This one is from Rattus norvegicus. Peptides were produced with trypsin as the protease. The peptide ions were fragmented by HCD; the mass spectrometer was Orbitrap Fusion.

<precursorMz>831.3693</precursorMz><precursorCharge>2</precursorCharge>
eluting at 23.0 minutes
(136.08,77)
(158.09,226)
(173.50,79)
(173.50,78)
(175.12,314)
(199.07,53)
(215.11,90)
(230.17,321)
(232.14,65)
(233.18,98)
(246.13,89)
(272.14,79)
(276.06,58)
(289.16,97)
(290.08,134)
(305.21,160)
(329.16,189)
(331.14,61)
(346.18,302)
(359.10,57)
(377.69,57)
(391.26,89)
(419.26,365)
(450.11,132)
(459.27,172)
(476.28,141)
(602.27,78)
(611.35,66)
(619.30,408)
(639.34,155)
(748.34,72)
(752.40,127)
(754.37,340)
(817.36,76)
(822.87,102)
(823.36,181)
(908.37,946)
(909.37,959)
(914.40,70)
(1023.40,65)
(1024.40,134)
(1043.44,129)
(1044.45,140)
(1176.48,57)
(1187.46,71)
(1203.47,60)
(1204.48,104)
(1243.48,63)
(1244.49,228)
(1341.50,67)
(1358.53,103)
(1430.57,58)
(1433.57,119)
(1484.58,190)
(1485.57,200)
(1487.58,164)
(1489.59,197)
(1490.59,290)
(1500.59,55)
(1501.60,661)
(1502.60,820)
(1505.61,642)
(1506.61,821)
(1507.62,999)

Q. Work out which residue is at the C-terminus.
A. The residue is arginine (R).

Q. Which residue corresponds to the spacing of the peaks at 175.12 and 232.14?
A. The separation is 57.02, consistent with glycine (G) at residue mass 57.02.

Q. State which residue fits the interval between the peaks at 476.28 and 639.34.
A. Subtraction gives 163.06, which matches the residue mass of tyrosine (Y) (163.06).

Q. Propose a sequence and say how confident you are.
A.
- (tmtpro)-NGYDC(cam)EC(cam)LGGGR: 99%

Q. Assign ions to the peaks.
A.
- 175.12: y1+
- 232.14: y2+
- 289.16: y3+
- 346.18: y4+
- 459.27: y5+
- 619.30: y6+
- 748.34: y7+
- 908.37: y8+
- 1023.40: y9+
- 1243.48: y11+
- 419.26: b1+
- 476.28: b2+
- 639.34: b3+
- 754.37: b4+
- 914.40: b5+
- 1043.44: b6+
- 1203.47: b7+
- 158.09: y1-NH3+
- 215.11: y2-NH3+
- 272.14: y3-NH3+
- 329.16: y4-NH3+
- 602.27: y6-NH3+
- 391.26: a1+
- 611.35: a3+
- 331.14: int C(cam)LG
- 450.11: int C(cam)EC(cam)
- 136.08: immonium Y
- 305.21: whole tag
- 909.37: y8+ isotope
- 1044.45: b6+ isotope

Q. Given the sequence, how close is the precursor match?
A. The deviation from the calculated m/z of 831.3702 is -1.1 ppm.